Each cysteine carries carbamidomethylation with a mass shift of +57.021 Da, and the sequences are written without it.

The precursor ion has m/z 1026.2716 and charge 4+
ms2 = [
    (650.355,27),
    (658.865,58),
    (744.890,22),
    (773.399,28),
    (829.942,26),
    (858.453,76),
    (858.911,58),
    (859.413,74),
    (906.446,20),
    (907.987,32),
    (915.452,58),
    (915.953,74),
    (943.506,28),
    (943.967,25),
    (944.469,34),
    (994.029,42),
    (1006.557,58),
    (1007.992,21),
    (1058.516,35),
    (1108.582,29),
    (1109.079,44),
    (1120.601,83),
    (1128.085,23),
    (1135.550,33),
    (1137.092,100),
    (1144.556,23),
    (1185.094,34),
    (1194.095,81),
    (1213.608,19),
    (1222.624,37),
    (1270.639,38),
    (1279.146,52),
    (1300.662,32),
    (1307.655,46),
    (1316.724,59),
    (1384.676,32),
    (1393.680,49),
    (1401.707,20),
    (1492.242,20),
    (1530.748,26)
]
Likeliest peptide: SGTLTYEAVHQLTEEGIGQTTAVGIGGDPVNGTNFIDVLK
Match probability: 0.90
Lower-ranked matches: none
Molecular formula: C179H285N47O63
Calculated monoisotopic mass: 4101.0542 Da
Share of listed intensity explained: 97%
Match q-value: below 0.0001
Taxon: Staphylococcus aureus
Precursor neutral mass: 4101.057 Da
Peaks accounted for:
mz,ion
650.355,y12-NH3²⁺
658.865,y12²⁺
744.890,y14²⁺
773.399,y15²⁺
829.942,y16²⁺
858.453,y17²⁺
858.911,b16²⁺
859.413,b16²⁺ isotope
906.446,b17-H2O²⁺
907.987,y18²⁺
915.452,b17²⁺
915.953,b17²⁺ isotope
943.506,y19²⁺
943.967,b18²⁺
944.469,b18²⁺ isotope
994.029,y20²⁺
1006.557,y9
1007.992,b19²⁺
1058.516,b20²⁺
1108.582,y22²⁺
1109.079,y22²⁺ isotope
1120.601,y10
1128.085,y23-H2O²⁺
1135.550,b22-H2O²⁺
1137.092,y23²⁺
1144.556,b22²⁺
1185.094,b23-H2O²⁺
1194.095,b23²⁺
1213.608,b24-H2O²⁺
1270.639,b25-NH3²⁺
1279.146,b25²⁺
1300.662,b12
1307.655,b26²⁺
1316.724,y12
1384.676,b13-NH3
1393.680,b28²⁺
1401.707,b13
1530.748,b14

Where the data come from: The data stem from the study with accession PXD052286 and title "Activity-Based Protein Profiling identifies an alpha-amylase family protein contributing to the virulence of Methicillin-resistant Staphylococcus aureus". The sample was taken from Staphylococcus aureus. Conditions of this sample: strain: USA300 JE2; material: cells; medium: tryptic soy agar with 100 mM MgCl2; time: 24 h growth; extract: streptavidin enrichment of probe-labelled proteins. Enzyme: trypsin. Note that the data were acquired on LTQ Orbitrap with CID fragmentation.